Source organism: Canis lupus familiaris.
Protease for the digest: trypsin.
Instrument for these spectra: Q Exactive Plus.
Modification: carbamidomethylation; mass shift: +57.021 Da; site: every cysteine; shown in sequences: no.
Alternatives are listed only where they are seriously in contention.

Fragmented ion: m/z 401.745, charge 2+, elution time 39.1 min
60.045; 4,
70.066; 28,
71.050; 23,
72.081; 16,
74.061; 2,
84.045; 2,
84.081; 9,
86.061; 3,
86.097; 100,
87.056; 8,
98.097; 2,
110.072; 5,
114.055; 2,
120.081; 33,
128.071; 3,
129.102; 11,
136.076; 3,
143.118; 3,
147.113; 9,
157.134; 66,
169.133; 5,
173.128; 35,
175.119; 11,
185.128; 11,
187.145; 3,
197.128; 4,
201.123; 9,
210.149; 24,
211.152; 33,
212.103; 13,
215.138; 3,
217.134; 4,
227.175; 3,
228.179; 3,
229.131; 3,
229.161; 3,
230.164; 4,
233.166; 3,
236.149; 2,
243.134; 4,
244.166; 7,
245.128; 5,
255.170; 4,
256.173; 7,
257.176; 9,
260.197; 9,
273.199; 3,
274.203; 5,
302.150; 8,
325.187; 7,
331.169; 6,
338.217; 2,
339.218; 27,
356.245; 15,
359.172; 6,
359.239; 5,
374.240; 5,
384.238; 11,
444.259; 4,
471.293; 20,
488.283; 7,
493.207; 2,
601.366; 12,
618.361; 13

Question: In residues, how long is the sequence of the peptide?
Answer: Length: 7 residues.

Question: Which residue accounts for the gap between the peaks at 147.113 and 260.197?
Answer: The interval measures 113.084 and matches leucine or isoleucine (L/I), residue mass 113.084.

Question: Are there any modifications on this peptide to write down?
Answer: Modifications to report: none.

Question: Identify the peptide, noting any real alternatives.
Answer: AIFPNLK, good, 95%

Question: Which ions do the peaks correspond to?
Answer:
mz,ion
70.066,imm. P
84.081,imm. K-NH3
86.097,imm. L/I
87.056,imm. N
120.081,imm. F
129.102,y1-H2O
147.113,y1
157.134,a2
185.128,b2
212.103,int. PN
217.134,int. FP-CO
236.149,y4^2
245.128,int. FP
260.197,y2
325.187,int. PNL
359.172,int. FPN
374.240,y3
471.293,y4
618.361,y5